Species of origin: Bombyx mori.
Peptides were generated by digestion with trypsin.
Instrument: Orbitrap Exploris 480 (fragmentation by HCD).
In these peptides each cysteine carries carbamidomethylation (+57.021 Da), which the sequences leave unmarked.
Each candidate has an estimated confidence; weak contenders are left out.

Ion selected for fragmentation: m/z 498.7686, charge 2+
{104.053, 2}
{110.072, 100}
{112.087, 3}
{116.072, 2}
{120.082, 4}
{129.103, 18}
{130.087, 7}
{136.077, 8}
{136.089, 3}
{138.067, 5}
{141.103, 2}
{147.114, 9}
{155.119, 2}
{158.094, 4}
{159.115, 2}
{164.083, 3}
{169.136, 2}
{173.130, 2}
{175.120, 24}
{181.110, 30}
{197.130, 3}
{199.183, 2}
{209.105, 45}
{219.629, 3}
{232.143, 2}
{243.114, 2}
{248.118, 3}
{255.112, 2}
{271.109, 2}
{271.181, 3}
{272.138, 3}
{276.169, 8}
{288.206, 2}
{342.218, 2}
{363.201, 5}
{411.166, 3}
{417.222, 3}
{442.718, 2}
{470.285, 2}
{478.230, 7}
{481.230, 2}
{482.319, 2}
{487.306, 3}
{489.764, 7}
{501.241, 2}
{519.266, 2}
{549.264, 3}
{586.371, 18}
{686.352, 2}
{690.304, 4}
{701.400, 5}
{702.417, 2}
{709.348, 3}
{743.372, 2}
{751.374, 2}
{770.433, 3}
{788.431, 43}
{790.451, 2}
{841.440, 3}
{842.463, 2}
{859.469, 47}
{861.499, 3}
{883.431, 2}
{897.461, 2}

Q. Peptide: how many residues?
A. The peptide is 9 residues long.

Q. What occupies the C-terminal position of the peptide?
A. R = arginine.

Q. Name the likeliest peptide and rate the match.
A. HASDVQALR 0.99

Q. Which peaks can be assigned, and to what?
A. 110.072 H immonium | 859.469 y8 | 209.105 b2 | 788.431 y7 | 181.110 a2 | 175.120 y1 | 586.371 y5 | 489.764 prec-H2O^2 | 701.400 y6 | 158.094 y1-NH3 | 112.087 R-NH3 immonium | 411.166 b4 | 271.181 y2-NH3 | 487.306 y4 | 288.206 y2 | 342.218 y3-NH3

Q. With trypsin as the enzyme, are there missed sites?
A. None.

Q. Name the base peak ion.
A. The ion at m/z 110.072 is H immonium, corresponding to the immonium ion of histidine.